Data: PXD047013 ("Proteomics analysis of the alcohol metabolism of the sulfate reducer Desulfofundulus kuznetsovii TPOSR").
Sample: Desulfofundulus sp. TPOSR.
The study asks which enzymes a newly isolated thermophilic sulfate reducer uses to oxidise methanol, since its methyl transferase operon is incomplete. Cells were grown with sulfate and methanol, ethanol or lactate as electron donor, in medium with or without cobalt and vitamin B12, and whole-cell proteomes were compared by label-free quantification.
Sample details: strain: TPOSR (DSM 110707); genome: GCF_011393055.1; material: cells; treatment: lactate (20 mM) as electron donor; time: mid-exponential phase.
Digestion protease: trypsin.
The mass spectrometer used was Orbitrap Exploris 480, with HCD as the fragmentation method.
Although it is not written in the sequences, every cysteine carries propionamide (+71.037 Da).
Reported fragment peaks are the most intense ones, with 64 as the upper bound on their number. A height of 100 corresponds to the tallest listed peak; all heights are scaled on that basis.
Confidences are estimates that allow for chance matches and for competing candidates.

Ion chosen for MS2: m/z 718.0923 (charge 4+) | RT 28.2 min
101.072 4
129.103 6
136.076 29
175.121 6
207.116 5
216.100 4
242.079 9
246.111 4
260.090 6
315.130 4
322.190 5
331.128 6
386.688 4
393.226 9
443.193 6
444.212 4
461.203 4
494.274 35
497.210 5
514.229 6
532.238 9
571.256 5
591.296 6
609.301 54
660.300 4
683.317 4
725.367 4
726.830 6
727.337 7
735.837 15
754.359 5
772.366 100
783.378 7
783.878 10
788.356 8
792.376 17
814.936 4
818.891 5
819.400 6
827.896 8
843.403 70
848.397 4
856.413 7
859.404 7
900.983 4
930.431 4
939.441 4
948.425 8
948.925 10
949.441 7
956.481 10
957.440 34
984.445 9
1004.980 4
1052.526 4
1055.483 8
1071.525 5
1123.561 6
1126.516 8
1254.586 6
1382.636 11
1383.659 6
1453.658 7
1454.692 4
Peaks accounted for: 175.121 [y1], 322.190 [y2], 393.226 [y3], 494.274 [y4], 609.301 [y5], 772.366 [y6], 386.688 [y6++], 843.403 [y7], 956.481 [y8], 1071.525 [y9], 246.111 [b3], 461.203 [b5], 532.238 [b6], 660.300 [b8], 788.356 [b9], 859.404 [b10], 930.431 [b11], 735.837 [b17++], 792.376 [b18++], 827.896 [b19++], 856.413 [b20++], 957.440 [b22++], 591.296 [y5-H2O], 754.359 [y6-H2O], 315.130 [b4-H2O], 443.193 [b5-H2O], 514.229 [b6-H2O], 571.256 [b7-H2O], 1453.658 [b17-NH3], 726.830 [b17-H2O++], 783.378 [b18-H2O++], 818.891 [b19-H2O++], 948.425 [b22-H2O++], 948.925 [b22-NH3++], 1004.980 [b23-H2O++], 216.100 [internal SQ], 242.079 [internal GSD-H2O], 260.090 [internal GSD], 331.128 [internal AGSD], 101.072 [Q immonium], 136.076 [Y immonium], 727.337 [b17-H2O++ isotope], 783.878 [b18-H2O++ isotope], 819.400 [b19-H2O++ isotope]
Possible identities:
#1 SGTSQAGAQAASSHTGALAGSDLAYDTAFR (prob. 0.99)
Molecular formula: C119H185N37O46; Intensity explained: 84%; Bond coverage: 20 of 29; Neutral mass: 2868.340 Da; Order not shown by the fragments: S1-T3, S4-Q5, G7-A8, S12-A17